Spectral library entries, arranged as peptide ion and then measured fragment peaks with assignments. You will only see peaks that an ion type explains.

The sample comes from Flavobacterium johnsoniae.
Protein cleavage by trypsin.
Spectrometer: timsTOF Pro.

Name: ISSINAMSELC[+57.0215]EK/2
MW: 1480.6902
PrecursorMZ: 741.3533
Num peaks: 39
270.145 19 b3-H2O
276.155 4 y2
288.155 13 b3
315.166 6 int(SIN)
317.126 2 int(NAM)
373.245 17 a4
383.231 13 b4-H2O
401.241 2 b4
436.189 23 y3
487.287 4 a5
497.268 2 b5-H2O
498.257 14 b5-NH3
515.282 15 b5
532.225 4 y9-H2O++
549.267 22 y4
568.306 6 b6-H2O
569.292 18 b6-NH3
597.777 11 y10++
660.304 2 y5-H2O
678.315 17 y5
689.367 3 a7
699.353 3 b7-H2O
700.338 6 b7-NH3
717.357 5 b7
732.353 5 precursor-H2O++
765.345 77 y6
804.402 3 b8
896.389 58 y7
916.397 2 b9-NH3
933.447 4 b9
967.423 56 y8
1063.458 2 y9-H2O
1064.434 4 y9-NH3
1081.465 100 y9
1194.547 17 y10
1263.564 18 y11-H2O
1281.577 30 y11
1368.611 21 y12
1481.706 89 precursor
ID confidence: secure

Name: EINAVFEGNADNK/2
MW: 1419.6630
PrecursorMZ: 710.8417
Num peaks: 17
215.138 9 a2
243.134 2 b2
339.165 23 b3-H2O
357.178 11 b3
359.161 2 y3-NH3
410.207 19 b4-H2O
428.211 23 b4
447.222 2 y4
509.270 5 b5-H2O
527.288 11 b5
618.285 18 y6
730.302 2 y7-NH3
747.328 29 y7
894.399 100 y8
993.465 30 y9
1047.473 3 y10-NH3
1064.504 8 y10
ID confidence: secure

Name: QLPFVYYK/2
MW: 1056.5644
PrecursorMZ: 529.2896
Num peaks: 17
224.143 2 b2-H2O
242.150 2 b2
310.173 12 y2
344.196 19 int(PFV)
358.214 1 int(LPF)
360.197 1 y5++
468.260 3 b4-H2O
473.243 26 y3
507.261 21 int(PFVY)
567.330 5 b5-H2O
572.306 17 y4
670.326 9 int(PFVYY)
719.380 13 y5
816.432 100 y6
893.454 2 b7-H2O
912.496 1 y7-NH3
929.523 5 y7
ID confidence: secure